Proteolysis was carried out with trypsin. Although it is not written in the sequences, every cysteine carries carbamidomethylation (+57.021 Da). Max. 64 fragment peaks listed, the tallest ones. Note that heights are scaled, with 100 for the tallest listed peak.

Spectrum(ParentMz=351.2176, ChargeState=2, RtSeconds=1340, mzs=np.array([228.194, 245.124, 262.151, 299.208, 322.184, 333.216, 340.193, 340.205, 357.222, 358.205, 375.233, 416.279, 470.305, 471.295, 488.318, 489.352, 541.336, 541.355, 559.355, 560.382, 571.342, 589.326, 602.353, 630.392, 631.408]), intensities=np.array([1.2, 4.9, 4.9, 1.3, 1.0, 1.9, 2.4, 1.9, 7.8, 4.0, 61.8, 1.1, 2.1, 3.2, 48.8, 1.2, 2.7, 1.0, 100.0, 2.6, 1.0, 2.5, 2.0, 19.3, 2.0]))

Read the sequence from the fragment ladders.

Precursor m/z 351.2176, charge 2+, neutral mass 700.421 Da.

Here is the y series, read from the C-terminus and starting from water plus a proton (19.018):
y2 262.151: +243.133 = a gap that may be D + K, or R + S (this step gives no order)
y3 375.233: +113.082 = L/I
y4 488.318: +113.085 = L/I
y5 559.355: +71.037 = A
y6 630.392: +71.037 = A
MH+ minus the last y ion: 71.04 = A

The steps fix AAALL<gap 243.133>, where a mass stands for residues that they leave open. Read L as L or I.

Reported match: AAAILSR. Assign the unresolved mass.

243.133 Da is SR, whose residues add up to 243.133.
Whole peptide: calculated 700.423 Da, measured 700.421.

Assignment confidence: confident
Peak identities: 559.355 y5, 375.233 y3, 488.318 y4, 630.392 y6, 357.222 y3-H2O, 245.124 y2-NH3, 262.151 y2, 358.205 y3-NH3, 471.295 y4-NH3, 470.305 y4-H2O